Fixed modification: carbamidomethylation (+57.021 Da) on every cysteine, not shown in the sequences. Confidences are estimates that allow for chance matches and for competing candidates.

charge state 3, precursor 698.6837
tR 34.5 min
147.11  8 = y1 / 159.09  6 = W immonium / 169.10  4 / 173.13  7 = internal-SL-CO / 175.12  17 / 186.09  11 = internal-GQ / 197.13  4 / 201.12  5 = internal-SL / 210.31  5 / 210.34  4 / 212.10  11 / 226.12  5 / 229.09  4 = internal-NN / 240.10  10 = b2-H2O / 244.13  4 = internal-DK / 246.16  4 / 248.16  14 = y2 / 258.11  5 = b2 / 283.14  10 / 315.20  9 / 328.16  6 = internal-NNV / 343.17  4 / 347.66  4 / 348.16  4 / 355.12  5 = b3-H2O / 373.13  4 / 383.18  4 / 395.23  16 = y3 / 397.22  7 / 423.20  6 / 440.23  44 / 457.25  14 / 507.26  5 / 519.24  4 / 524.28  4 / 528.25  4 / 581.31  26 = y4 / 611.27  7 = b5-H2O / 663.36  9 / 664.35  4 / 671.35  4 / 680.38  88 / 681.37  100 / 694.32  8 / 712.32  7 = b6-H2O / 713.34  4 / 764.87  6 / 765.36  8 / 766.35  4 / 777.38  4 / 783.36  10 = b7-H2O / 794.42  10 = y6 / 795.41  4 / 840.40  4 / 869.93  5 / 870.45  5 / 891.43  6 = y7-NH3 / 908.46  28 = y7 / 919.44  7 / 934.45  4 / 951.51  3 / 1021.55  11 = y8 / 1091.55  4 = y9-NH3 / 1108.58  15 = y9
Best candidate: EQDKQTAGQSLNNVWFTK
Confidence: high, 99%
Mods: none
Formula: C91H140N26O31
Theoretical neutral mass: 2093.0178 Da
Mass error: +5.5 ppm
Bond coverage: 9 of 17
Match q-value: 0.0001
Observed mass: 2093.029 Da
Residues whose order the peaks leave open: E1-Q2, D3-Q9, N13-V14

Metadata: The sample was obtained from Toxoplasma gondii GT1. Recorded for this sample: material: tachyzoites. The proteins were cleaved with trypsin. Instrument used: Q Exactive.